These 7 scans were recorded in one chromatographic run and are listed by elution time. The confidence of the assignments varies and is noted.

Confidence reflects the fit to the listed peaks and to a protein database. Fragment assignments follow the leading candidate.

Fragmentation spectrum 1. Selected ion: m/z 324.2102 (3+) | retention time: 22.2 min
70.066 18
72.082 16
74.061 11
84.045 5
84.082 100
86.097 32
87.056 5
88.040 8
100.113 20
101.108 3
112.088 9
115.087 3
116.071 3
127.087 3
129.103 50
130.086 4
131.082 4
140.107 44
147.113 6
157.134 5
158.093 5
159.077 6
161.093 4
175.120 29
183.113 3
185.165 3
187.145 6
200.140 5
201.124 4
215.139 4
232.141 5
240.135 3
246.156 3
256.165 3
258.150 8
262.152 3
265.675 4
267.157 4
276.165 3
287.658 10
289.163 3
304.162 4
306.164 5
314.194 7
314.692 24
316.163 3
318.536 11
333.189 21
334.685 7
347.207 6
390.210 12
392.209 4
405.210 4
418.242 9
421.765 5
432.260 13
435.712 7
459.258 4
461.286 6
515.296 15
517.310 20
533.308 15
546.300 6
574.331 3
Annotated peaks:
84.082 → immonium K-17
175.120 → y1
70.066 → immonium P
515.296 → y5
74.061 → immonium T
318.536 → p-17^3
418.242 → y4
112.088 → immonium R-17
258.150 → y5^2
347.207 → y3
421.765 → y8^2
158.093 → y1-17
200.140 → b2
183.113 → b2-17
101.108 → a1
276.165 → y2
Proposed peptide: KAKKPAATR
Match confidence: high, 99%
Bonds covered: 7 of 8
Source protein: Histone H1.1 (H1-1, Q02539)
Measured neutral mass: 969.609 Da

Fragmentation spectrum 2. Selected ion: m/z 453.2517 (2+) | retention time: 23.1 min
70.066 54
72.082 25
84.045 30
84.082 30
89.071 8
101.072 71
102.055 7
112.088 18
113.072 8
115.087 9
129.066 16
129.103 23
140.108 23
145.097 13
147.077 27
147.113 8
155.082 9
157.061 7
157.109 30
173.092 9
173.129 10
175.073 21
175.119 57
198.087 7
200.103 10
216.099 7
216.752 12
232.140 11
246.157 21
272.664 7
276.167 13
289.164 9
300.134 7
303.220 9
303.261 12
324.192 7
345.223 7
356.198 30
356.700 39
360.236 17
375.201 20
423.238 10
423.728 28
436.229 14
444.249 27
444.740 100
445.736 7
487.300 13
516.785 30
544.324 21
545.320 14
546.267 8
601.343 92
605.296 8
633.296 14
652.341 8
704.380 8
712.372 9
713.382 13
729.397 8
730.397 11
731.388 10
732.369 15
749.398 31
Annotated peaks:
444.740 → p-17^2
175.119 → y1
70.066 → immonium P
749.398 → y6
84.082 → immonium K-17
157.109 → y1-18
84.045 → immonium E-18
444.249 → p-18^2
375.201 → y6^2
112.088 → immonium R-17
360.236 → y3
732.369 → y6-17
713.382 → b6-18
232.140 → y2
731.388 → b6
652.341 → y5
546.267 → b4
102.055 → immonium E
Proposed peptide: RPYEKGR
Match confidence: fairly high, 90%
Bonds covered: 5 of 6
Source protein: DnaJ homolog subfamily A member 1 (DNAJA1, P31689)
Measured neutral mass: 904.489 Da

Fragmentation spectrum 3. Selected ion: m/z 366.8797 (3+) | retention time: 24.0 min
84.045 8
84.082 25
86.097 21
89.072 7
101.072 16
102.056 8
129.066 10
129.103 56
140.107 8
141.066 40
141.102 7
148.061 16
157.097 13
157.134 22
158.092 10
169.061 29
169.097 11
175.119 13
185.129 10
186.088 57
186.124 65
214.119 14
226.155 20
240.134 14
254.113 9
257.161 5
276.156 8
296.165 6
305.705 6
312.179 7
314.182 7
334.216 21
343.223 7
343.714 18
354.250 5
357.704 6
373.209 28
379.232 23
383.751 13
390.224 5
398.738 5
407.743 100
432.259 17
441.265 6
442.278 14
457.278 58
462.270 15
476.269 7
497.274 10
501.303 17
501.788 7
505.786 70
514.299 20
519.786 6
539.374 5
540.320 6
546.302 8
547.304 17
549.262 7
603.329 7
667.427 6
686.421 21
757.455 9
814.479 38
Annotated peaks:
407.743 → y8^2
505.786 → y10-17^2
186.124 → int. GK
457.278 → y9^2
186.088 → b2
129.103 → int. VG-28
814.479 → y8
169.061 → b2-17
373.209 → y3
84.082 → immonium K-17
379.232 → y7^2
686.421 → y6
514.299 → y10^2
226.155 → int. KP
343.714 → y6^2
501.303 → y4
101.072 → int. GA-28
148.061 → y1
214.119 → int. NV
157.097 → int. VG
129.066 → int. GA
158.092 → a2
757.455 → y7
102.056 → immonium E
84.045 → immonium E-18
276.156 → y2
314.182 → int. GAGK
398.738 → y8-18^2
257.161 → a3
354.250 → int. KKP
Proposed peptide: ANVGAGKKPKE
Match confidence: high, 99%
Bonds covered: 9 of 10
Source protein: Small ribosomal subunit protein eS24 (RPS24, P62847)
Measured neutral mass: 1097.617 Da

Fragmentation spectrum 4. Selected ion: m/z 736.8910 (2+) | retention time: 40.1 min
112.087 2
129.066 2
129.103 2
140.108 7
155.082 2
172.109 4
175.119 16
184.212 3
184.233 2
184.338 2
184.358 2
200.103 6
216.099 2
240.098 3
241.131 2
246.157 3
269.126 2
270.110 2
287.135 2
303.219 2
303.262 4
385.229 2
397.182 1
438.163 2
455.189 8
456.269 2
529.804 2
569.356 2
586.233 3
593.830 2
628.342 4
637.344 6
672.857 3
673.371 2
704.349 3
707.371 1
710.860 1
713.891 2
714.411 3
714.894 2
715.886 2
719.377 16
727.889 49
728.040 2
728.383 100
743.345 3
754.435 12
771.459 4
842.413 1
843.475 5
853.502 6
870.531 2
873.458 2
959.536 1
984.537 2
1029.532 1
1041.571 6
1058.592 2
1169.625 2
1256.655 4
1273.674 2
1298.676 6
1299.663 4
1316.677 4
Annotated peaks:
728.383 → p-17^2
727.889 → p-18^2
175.119 → y1
754.435 → y7-17
455.189 → b5-17
1041.571 → y10-17
853.502 → y8-17
637.344 → y12^2
200.103 → b2
1298.676 → b13
1256.655 → y12-17
628.342 → y12-18^2
771.459 → y7
172.109 → a2
672.857 → y13^2
586.233 → b6-17
112.087 → immonium R-17
984.537 → y9-17
287.135 → b3
1058.592 → y10
456.269 → y4-17
593.830 → y11^2
1169.625 → y11-17
270.110 → b3-17
269.126 → b3-18
529.804 → y10^2
1273.674 → y12
385.229 → y3-17
870.531 → y8
216.099 → int. SQ
569.356 → y5-17
397.182 → b4-18
Proposed peptide: QASQGMVGQLAARR
Match confidence: high, 99%
Bonds covered: 7 of 13
Source protein: RuvB-like 2 (RUVBL2, Q9Y230)
Measured neutral mass: 1471.767 Da

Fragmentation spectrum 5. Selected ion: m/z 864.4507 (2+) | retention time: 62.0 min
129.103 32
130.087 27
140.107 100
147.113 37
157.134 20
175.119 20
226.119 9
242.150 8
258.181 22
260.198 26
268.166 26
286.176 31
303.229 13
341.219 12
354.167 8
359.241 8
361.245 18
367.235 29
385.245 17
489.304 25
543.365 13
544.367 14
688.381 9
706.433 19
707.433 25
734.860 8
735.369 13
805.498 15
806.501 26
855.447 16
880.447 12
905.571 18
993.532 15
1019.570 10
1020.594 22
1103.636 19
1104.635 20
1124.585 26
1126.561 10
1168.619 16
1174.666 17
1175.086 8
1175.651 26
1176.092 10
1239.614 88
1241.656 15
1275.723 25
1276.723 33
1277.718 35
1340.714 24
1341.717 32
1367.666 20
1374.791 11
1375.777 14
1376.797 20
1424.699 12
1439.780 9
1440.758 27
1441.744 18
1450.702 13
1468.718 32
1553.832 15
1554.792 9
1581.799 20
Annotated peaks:
1239.614 → b10
147.113 → y1
129.103 → y1-18
1468.718 → b12
130.087 → y1-17
260.198 → y2
1124.585 → b9
489.304 → y4
1581.799 → b13
1367.666 → b11
361.245 → y3
855.447 → p-18^2
993.532 → b8
735.369 → y6
1450.702 → b12-18
880.447 → b7
734.860 → b12^2
354.167 → b3
Proposed peptide: (-17.03)-QLEEQLRIMDQTLK
Match confidence: high, 98%
Bonds covered: 8 of 13
Measured neutral mass: 1726.887 Da

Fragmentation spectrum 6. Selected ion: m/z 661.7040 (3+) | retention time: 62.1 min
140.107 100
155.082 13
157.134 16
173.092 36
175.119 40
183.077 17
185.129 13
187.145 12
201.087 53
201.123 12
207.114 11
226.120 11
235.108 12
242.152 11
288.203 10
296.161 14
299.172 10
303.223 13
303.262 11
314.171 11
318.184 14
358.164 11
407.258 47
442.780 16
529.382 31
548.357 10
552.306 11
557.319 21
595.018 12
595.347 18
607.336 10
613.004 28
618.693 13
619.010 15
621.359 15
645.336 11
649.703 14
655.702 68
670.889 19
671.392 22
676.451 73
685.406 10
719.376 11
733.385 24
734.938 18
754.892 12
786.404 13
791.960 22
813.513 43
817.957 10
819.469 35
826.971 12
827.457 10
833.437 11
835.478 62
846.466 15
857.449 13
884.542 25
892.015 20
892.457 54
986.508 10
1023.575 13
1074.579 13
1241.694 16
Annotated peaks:
676.451 → y5
655.702 → p-18^3
835.478 → y14^2
201.087 → b2
407.258 → y6^2
813.513 → y6
173.092 → a2
529.382 → y4
884.542 → y7
671.392 → y11^2 isotope
791.960 → y13^2
557.319 → y14^3
892.015 → y15^2
670.889 → y11^2
595.347 → y15^3 isotope
734.938 → y12^2
183.077 → b2-18
157.134 → int. AL-28
1241.694 → y10
442.780 → y7^2
621.359 → y10^2
296.161 → b3-18
618.693 → y16^3
185.129 → int. AL
857.449 → b8
826.971 → y14-17^2
201.123 → int. LS
595.018 → y15^3
314.171 → b3
358.164 → int. DEL
645.336 → b12-18^2
Proposed peptide: EALSNKVDELAHFLLRK
Match confidence: high, 99%
Bonds covered: 12 of 16
Source protein: Melanoma-associated antigen 4 (MAGEA4, P43358)
Measured neutral mass: 1982.090 Da

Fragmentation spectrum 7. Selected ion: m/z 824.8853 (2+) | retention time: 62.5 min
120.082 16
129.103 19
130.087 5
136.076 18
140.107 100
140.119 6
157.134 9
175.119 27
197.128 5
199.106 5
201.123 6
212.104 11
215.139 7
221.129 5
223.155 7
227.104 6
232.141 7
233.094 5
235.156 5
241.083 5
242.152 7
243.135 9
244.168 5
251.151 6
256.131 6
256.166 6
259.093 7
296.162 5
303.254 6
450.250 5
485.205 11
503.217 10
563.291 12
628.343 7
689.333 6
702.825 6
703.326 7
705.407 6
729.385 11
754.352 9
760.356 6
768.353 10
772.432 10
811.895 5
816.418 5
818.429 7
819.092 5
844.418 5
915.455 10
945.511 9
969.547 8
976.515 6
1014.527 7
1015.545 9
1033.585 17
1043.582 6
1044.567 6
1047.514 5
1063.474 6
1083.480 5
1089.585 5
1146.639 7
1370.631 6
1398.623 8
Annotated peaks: none made
Proposed peptide: no confident match
Measured neutral mass: 1647.756 Da

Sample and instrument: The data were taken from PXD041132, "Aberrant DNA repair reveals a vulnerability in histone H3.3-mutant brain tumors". Organism of origin: Homo sapiens. Recorded for this sample: strain: U2OS; material: cells (histone gel bands from total extract). Protein digestion was performed with trypsin. Fragmentation was carried out by HCD, with Q Exactive HF as the instrument.